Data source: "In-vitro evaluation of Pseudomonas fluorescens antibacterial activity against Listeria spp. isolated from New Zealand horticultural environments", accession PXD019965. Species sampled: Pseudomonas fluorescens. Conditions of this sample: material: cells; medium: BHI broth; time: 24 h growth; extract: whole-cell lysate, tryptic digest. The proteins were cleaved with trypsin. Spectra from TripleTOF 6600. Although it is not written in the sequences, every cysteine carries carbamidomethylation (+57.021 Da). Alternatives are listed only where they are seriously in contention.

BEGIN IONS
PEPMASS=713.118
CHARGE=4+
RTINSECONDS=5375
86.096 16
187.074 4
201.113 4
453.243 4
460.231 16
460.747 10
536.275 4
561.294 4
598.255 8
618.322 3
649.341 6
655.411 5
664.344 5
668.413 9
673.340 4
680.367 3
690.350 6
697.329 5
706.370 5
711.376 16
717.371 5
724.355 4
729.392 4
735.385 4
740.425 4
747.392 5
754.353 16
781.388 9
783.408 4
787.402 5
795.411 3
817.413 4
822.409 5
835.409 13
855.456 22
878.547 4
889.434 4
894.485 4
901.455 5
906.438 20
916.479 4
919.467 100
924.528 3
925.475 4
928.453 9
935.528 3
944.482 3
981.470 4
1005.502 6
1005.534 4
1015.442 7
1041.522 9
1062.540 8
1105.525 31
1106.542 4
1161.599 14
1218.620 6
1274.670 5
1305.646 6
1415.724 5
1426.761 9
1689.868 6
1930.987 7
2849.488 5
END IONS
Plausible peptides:
1. GHQVNIGEAVGVIAAQSIGEPGTQLTM[Oxidation]R | 0.99
Modifications: oxidation on M27
Calculated mass: 2848.4501 Da
Share of listed intensity explained: 53%
Taxon: Pseudomonas fluorescens
Peaks accounted for: 664.344 = y5; 822.409 = y7; 919.467 = y8; 460.231 = y8²⁺; 1105.525 = y10; 1218.620 = y11; 1305.646 = y12; 894.485 = y17²⁺; 649.341 = b6; 706.370 = b7; 835.409 = b8; 906.438 = b9; 1005.502 = b10; 1062.540 = b11; 1161.599 = b12; 1274.670 = b13; 1930.987 = b20; 747.392 = y6-H2O; 901.455 = y8-H2O; 889.434 = b9-NH3; 1005.534 = b21-H2O²⁺; 86.096 = immonium L/I